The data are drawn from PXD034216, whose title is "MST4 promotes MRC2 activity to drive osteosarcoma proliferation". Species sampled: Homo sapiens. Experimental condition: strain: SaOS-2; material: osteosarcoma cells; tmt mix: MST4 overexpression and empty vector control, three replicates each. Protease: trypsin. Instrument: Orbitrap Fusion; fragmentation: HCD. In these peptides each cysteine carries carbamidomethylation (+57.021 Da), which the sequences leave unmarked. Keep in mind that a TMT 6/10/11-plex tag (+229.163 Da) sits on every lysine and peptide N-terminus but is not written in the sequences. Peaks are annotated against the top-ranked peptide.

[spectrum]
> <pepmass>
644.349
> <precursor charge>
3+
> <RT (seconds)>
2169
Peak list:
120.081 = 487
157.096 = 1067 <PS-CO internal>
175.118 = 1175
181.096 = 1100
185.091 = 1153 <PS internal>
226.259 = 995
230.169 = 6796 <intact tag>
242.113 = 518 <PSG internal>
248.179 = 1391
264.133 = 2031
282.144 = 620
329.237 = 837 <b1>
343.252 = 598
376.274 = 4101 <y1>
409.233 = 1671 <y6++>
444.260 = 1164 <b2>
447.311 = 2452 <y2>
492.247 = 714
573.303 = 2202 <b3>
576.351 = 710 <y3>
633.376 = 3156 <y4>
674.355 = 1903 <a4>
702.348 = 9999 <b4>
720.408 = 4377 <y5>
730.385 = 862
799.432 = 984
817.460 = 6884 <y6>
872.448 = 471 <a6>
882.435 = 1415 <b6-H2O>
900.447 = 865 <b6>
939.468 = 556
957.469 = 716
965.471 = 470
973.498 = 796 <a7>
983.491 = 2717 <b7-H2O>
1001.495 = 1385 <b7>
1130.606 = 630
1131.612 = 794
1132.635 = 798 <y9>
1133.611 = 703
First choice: VDEEPTTLPSGEAK (confident)
Theoretical neutral mass: 1930.0301 Da
Intensity explained: 79%
Bonds covered: 13 of 13
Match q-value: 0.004
Measured neutral mass: 1930.025 Da
Order not fixed by the main ion series: none